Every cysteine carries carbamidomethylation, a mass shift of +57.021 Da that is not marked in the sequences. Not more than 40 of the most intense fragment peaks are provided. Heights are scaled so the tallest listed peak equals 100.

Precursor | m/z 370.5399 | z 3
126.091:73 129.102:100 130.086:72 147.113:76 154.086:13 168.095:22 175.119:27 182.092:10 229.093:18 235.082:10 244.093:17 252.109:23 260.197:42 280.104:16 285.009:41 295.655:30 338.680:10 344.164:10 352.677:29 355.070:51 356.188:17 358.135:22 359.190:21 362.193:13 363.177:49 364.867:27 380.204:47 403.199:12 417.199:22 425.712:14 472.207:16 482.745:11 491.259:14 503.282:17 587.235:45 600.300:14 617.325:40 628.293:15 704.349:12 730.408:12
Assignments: 147.113: y1 +K | 260.197: y2 +L | 503.282: y4 +NE | 617.325: y5 +N | 730.408: y6 +I | 491.259: y8++ +NH | 380.204: b3 +KNH | 425.712: b7++ | 129.102: y1-H2O | 130.086: y1-NH3 | 600.300: y5-NH3 | 482.745: y8-NH3++ | 362.193: b3-H2O | 363.177: b3-NH3 | 182.092: b3-NH3++ | 295.655: b5-NH3++ | 704.349: b6-NH3 | 352.677: b6-NH3++ | 417.199: b7-NH3++ | 364.867: precursor-NH3+++ | 229.093: NN internal | 244.093: NE internal | 252.109: NH internal | 358.135: NNE internal
Rank 1: KNHINNELK - 99%
Formula: C47H80N16O15 | Mass error: -0.9 ppm | Matched intensity: 65% | Cleavages seen: 6 of 8 | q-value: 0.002 | Species: Homo sapiens | Specificity: one end was not made by the enzyme | Residues the ladder does not order: N2-H3, N6-E7

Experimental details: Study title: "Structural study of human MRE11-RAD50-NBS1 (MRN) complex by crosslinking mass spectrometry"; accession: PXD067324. Species sampled: Homo sapiens. MRN (Expi293F) with 80 bp dsDNA, ATP and ATM crosslinked with BS3, SDS-PAGE, in-gel trypsin digestion, C18 StageTips; EASY-nLC 1200 55 cm C18 column, Orbitrap Exploris 480 DDA top10, stepped HCD; xiSEARCH crosslink search. Conditions of this sample: material: purified recombinant MRN complex with ATM and DNA; strain: Expi293F (expression host); treatment: BS3 crosslinking with 80 bp dsDNA, ATP and ATM; extract: in-gel trypsin digest. Digestion was done with trypsin. The peptides were measured on Orbitrap Exploris 480. Fragment peaks have been charge-reduced to 1+ wherever their charge could be determined.